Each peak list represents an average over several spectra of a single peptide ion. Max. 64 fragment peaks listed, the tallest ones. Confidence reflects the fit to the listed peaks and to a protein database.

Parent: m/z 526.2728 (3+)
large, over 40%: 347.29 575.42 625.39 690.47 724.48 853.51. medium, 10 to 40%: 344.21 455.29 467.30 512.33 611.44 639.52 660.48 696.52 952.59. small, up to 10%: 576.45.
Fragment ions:
y3 +LSK	347.29
y5 +DI	575.42
y6 +D	690.47
y7 +Y	853.51
y8 +V	952.59
b4	455.29
b6 +LG	625.39
b7 +V	724.48
y5 M+1	576.45
Candidate: LHGM[Oxidation]LGVYDDILSK - 90%
Mods: oxidation on M4 | Chemical formula: C70H113N17O22S

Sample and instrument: Organism(s): Zea mays. Ions fragmented via HCD. Low-resolution MS/MS; allow 0.5 m/z on fragment masses.